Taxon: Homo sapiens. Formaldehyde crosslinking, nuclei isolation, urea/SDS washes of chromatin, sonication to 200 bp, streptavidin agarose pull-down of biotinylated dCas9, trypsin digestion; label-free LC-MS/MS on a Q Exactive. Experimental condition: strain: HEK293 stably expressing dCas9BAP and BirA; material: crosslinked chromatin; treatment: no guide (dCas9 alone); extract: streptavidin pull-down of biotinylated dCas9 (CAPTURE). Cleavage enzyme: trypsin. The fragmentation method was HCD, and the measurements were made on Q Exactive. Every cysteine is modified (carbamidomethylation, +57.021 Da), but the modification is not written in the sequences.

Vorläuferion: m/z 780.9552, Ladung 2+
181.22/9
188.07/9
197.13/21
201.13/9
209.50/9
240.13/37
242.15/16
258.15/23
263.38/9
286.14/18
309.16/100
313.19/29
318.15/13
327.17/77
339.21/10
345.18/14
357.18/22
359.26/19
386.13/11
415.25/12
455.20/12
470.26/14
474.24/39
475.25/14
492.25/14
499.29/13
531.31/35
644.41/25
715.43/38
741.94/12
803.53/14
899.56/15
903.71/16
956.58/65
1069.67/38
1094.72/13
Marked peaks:
359.26 → y3 +LVK
531.31 → y5 +GD
644.41 → y6 +I
715.43 → y7 +A
899.56 → y9 +AI
956.58 → y10 +G
1069.67 → y11 +I
258.15 → b2 +[Carbamyl]-LT
345.18 → b3 +S
492.25 → b4 +F
240.13 → b2-H2O
327.17 → b3-H2O
474.24 → b4-H2O
242.15 → int. IGA
286.14 → int. IGD
313.19 → int. GAIA
357.18 → int. AIGD
Matches:
1. [Carbamyl]-LTSFIGAIAIGDLVK 90%
Mods: carbamylation on the N-terminus
Calculated mass: 1559.8923 Da
Precursor error: +2.3 ppm
Matched intensity: 62%
Bond coverage: 9 of 14
From protein: T-complex protein 1 subunit beta (CCT2, P78371)
Residues: 26-40
Measured neutral mass: 1559.896 Da
Residues the ladder does not order: L1-T2, A7-I8, G11-D12, L13-K15